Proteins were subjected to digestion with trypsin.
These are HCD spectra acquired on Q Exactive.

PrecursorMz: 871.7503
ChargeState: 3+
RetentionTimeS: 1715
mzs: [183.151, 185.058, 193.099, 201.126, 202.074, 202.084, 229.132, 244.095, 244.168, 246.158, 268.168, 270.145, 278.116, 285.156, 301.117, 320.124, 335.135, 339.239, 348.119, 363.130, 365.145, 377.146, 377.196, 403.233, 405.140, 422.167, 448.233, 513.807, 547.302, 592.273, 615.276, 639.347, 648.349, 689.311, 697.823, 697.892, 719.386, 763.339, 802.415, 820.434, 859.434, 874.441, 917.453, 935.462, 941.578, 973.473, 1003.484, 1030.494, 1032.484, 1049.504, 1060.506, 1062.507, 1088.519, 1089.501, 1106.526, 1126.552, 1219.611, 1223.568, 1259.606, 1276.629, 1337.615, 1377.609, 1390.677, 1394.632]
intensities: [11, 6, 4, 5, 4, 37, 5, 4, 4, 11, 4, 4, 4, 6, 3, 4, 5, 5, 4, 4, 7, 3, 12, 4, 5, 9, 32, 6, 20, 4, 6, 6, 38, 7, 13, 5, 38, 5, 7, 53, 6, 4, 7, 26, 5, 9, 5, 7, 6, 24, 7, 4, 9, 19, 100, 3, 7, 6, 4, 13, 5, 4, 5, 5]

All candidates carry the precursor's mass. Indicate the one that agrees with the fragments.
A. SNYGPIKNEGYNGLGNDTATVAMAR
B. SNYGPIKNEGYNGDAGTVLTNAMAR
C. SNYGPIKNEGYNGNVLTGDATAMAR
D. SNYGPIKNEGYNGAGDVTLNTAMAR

A; SNYGPIKNEGYNGLGNDTATVAMAR.

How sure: very strong, 99%
Explained peaks:
ion	m/z
b2-NH3	185.058
b2	202.084
y2-NH3	229.132
y2	246.158
internal-NGL	285.156
internal-NYG	335.135
internal-PIK	339.239
b3-NH3	348.119
b3	365.145
y3	377.196
b4-NH3	405.140
b4	422.167
y4	448.233
y5	547.302
b6-NH3	615.276
internal-PIKNEG	639.347
y6	648.349
b13-NH3^2+	689.311
b13^2+	697.823
y7	719.386
y8	820.434
b8	874.441
y9-H2O	917.453
y9	935.462
b9	1003.484
y10-NH3	1032.484
y10	1049.504
b10	1060.506
y11-H2O	1088.519
y11-NH3	1089.501
y11	1106.526
y12	1219.611
b11	1223.568
y13-NH3	1259.606
y13	1276.629
b12	1337.615
b13-NH3	1377.609
y14	1390.677
b13	1394.632